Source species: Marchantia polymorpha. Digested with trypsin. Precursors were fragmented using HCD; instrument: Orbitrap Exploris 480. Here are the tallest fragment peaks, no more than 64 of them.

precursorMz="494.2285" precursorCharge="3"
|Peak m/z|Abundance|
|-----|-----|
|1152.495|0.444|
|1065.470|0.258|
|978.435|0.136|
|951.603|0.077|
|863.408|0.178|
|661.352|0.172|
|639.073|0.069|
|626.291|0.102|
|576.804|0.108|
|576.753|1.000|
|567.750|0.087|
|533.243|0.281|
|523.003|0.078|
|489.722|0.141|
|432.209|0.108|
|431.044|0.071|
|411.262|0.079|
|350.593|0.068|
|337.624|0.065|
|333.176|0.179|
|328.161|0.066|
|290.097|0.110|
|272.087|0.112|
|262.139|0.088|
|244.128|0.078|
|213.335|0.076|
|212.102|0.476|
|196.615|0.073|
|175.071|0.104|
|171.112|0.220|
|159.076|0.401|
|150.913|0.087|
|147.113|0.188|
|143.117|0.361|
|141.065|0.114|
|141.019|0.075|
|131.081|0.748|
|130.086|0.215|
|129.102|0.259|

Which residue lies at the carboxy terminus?
Lysine, i.e. K.

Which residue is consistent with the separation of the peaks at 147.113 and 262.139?
Between the peaks lies a gap of 115.026, matching aspartate (D), for which the residue mass is 115.027.

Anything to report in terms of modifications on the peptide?
None to report.

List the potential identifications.
ASAVSSDSDKAEADK
Confidence: very strong, 99%

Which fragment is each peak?
129.102 y1-H2O, 130.086 y1-NH3, 131.081 a2, 141.065 b2-H2O, 143.117 internal AV-CO, 147.113 y1, 159.076 b2, 171.112 internal AV, 175.071 internal SS, 212.102 b3-H2O, 244.128 y2-H2O, 262.139 y2, 272.087 internal SSD-H2O, 290.097 internal SSD, 333.176 y3, 432.209 y8 2+, 489.722 y9 2+, 533.243 y10 2+, 567.750 y11-H2O 2+, 576.753 y11 2+, 626.291 y12 2+, 661.352 y6, 863.408 y8, 978.435 y9, 1065.470 y10, 1152.495 y11

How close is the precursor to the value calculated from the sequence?
Calculation gives m/z 494.2302, hence an error of -3.5 ppm.

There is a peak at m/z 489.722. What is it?
Ion: y9 2+. m/z: 489.722. Corresponds to the last 9 residues (DSDKAEADK), charge 2+.